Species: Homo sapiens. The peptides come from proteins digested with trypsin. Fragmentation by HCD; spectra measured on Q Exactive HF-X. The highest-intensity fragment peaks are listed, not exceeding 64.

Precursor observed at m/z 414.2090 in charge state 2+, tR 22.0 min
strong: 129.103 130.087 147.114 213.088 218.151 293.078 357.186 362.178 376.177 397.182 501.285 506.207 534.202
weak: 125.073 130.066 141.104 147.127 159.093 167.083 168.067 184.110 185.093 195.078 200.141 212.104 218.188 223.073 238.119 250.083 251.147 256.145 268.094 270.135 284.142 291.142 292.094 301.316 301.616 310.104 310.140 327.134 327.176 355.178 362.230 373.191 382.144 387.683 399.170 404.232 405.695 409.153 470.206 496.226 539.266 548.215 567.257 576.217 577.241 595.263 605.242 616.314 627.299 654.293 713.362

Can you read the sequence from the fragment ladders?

With m/z 414.2090 and charge 2+, the precursor has a neutral mass of 826.403 Da.

y series, read from the C-terminus, starting from water plus a proton (19.018):
y1 147.114: +128.096 = K
y2 218.151: +71.037 = A
y3 404.232: +186.081 = W
y4 501.285: +97.053 = P
y5 616.314: +115.029 = D
y6 713.362: +97.048 = P
The whole peptide (MH+) lies 114.05 above the last y ion, matching N

We read the b series from the N-terminus, starting from a proton (1.007):
b2 212.104: +211.097 = possibly N + P
b3 327.134: +115.030 = D

The spectrum is assigned to NPDPWAK, calculated mass 826.397 Da.

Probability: 99%
Identified fragments: 501.285: y4; 218.151: y2; 147.114: y1; 357.186: y6++; 129.103: y1-H2O; 213.088: internal PD; 130.087: y1-NH3; 185.093: internal PD-CO; 195.078: b2-NH3; 284.142: internal PW; 616.314: y5; 355.178: internal PWA; 212.104: b2; 310.104: b3-NH3; 404.232: y3; 713.362: y6; 256.145: internal PW-CO; 184.110: a2; 159.093: imm(W); 200.141: y2-H2O; 251.147: y4++; 567.257: internal PDPWA; 399.170: internal DPW; 496.226: internal PDPW; 470.206: internal DPWA; 310.140: internal PDP; 405.695: p-NH3++; 327.134: b3